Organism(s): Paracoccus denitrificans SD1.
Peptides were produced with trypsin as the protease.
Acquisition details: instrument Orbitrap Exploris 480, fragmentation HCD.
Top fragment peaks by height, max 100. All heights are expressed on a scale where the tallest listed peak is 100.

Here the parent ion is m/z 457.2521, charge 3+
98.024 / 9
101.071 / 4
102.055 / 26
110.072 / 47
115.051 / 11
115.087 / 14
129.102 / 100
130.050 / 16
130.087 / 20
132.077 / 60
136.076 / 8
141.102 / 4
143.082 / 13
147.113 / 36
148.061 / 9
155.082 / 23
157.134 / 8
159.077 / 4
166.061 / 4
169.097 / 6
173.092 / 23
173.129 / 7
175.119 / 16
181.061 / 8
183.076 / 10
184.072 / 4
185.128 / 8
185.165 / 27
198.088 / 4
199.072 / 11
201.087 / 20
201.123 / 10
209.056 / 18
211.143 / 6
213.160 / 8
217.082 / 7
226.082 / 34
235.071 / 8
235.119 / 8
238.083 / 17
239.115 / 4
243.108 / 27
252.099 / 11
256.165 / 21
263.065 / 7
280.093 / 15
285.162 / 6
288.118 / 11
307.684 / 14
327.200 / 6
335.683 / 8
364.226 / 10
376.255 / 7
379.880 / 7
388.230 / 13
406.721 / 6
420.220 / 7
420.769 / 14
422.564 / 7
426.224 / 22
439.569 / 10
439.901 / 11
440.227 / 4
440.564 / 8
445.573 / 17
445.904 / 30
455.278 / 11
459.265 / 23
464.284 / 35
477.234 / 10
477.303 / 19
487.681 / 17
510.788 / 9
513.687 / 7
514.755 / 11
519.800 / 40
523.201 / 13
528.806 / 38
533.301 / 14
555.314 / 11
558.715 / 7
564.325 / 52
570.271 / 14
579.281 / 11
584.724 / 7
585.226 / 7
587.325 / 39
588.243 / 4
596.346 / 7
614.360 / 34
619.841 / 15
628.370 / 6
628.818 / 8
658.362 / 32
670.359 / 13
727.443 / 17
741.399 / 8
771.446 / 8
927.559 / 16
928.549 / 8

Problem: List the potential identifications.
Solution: {"NQAESLIHTTKK": "99%"}

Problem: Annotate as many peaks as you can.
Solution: 147.11 y1, 376.26 y3, 477.30 y4, 614.36 y5, 307.68 y5++, 727.44 y6, 364.23 y6++, 420.77 y7++, 927.56 y8, 464.28 y8++, 528.81 y9++, 564.33 y10++, 243.11 b2, 129.10 y1-H2O, 130.09 y1-NH3, 596.35 y5-H2O, 455.28 y8-H2O++, 519.80 y9-H2O++, 555.31 y10-H2O++, 619.84 y11-NH3++, 226.08 b2-NH3, 288.12 int. AES, 101.07 imm. Q, 102.06 imm. E, 110.07 imm. H

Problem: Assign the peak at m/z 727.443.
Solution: m/z 727.443 represents y6, namely the last 6 residues (IHTTKK), charge 1+.

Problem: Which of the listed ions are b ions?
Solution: b2.

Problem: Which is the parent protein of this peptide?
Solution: Chaperone protein DnaK (dnaK, A1B4E9), residues 533 to 544.